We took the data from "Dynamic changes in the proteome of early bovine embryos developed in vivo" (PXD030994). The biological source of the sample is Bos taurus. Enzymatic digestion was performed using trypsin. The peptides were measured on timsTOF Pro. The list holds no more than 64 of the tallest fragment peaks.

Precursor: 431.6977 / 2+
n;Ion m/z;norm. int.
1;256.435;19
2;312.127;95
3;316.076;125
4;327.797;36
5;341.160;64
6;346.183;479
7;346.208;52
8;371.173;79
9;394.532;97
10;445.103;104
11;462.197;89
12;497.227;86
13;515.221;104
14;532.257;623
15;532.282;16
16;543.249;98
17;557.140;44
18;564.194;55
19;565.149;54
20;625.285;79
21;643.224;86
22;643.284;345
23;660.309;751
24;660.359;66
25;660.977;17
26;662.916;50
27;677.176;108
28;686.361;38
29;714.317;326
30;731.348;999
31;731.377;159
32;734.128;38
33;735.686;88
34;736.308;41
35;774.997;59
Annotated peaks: 346.18 y3, 532.26 y4, 660.31 y5, 731.35 y6, 643.28 y5-NH3
Rank 1: MAQWGNR
Reliability: 0.98
Modified residues: none
Formula: C36H55N13O10S
Theoretical neutral mass: 861.3916 Da
Explained intensity: 57%
Cleavages seen: 4 of 6
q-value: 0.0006
Source protein: Glutathione S-transferase (GSTM3, Q2KIV8)
Taxon: Bos taurus
Residues the ladder does not order: G5-R7